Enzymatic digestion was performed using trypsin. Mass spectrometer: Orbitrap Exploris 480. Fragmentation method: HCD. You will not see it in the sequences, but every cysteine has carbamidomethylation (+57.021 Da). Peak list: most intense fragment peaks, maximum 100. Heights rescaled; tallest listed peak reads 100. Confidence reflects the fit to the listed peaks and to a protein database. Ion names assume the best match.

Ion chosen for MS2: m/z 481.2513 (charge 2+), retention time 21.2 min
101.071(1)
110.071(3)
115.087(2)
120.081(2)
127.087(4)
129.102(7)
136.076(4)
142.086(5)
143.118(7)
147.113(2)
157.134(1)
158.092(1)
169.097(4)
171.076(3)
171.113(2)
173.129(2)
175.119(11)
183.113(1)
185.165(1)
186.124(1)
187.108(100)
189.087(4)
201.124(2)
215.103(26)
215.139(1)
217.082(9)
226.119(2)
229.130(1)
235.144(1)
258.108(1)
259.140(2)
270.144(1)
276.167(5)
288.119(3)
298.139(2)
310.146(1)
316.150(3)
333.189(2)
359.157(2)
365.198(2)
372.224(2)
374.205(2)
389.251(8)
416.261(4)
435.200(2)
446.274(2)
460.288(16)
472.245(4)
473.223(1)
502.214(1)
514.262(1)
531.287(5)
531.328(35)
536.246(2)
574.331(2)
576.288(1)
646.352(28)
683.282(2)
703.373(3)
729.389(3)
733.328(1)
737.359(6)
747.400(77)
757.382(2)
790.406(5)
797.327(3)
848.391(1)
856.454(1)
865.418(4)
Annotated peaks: {"158.092": "y1-NH3", "173.129": "internal-VT-CO", "175.119": "y1", "183.113": "internal-VT-H2O", "187.108": "a2", "189.087": "internal-TD-CO", "201.124": "internal-VT", "215.103": "b2", "215.139": "internal-LT", "217.082": "internal-TD", "258.108": "internal-DAA", "259.140": "y2-NH3", "276.167": "y2", "288.119": "internal-TDA", "298.139": "b3-H2O", "316.150": "b3", "359.157": "internal-TDAA", "365.198": "y7-H2O++", "372.224": "y3-NH3", "374.205": "y7++", "389.251": "y3", "460.288": "y4", "472.245": "precursor-H2O++", "502.214": "b5", "531.328": "y5", "646.352": "y6", "729.389": "y7-H2O", "747.400": "y7"}
Matches:
* DVTDAALTR 0.99
PTMs: none
Molecular formula: C39H68N12O16
Error: +0.4 ppm
Backbone bonds with an ion: 7 of 8
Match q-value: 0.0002
Residues the ladder does not order: D1-V2